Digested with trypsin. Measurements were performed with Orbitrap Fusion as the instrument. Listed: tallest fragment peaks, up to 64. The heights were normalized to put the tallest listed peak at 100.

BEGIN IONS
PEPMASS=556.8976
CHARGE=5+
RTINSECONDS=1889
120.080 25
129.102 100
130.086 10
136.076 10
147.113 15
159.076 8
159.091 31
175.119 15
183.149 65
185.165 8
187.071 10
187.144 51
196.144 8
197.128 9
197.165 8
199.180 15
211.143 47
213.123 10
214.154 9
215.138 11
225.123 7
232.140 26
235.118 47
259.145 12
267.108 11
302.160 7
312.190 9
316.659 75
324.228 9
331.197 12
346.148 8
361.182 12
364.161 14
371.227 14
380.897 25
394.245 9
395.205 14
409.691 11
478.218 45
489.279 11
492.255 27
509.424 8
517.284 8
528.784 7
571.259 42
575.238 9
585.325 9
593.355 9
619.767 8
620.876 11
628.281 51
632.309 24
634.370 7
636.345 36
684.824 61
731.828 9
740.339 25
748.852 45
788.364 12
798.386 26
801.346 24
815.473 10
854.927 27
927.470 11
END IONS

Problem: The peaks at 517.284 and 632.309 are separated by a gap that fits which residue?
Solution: Peak-to-peak difference 115.025; matches aspartate (D), residue mass 115.027.

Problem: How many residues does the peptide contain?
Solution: Residue count: 23.

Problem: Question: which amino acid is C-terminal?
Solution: Arginine, written R.

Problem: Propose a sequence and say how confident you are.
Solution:
1) KLEPHEKPLLVQLNWHADDREGR (prob. 99%)

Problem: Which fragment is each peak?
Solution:
mz,ion
159.08,internal-AD-28
159.09,Imm-W
175.12,y_1
183.15,internal-PL-28
187.07,internal-AD
211.14,internal-PL
232.14,y_2
235.12,internal-PH
259.15,y_4^2
267.11,internal-HE
316.66,y_5^2
324.23,internal-PLL
346.15,internal-EPH-18
361.18,y_3
364.16,internal-EPH
371.23,b_3
395.21,internal-HEK
409.69,y_7^2
478.22,y_8^2
492.26,internal-PHEK
517.28,y_4
571.26,y_9^2
593.36,b_10^2
619.77,y_10-17^2
628.28,y_10^2
632.31,y_5
634.37,b_11-17^2
684.82,y_11^2
740.34,y_12-17^2
748.85,y_12^2
798.39,y_13^2
801.35,y_7-17
854.93,y_14^2

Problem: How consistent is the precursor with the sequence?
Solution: Calc. m/z 556.8976, error -0.1 ppm.

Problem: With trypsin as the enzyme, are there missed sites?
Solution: Count: 2. Location: after K1 and R20.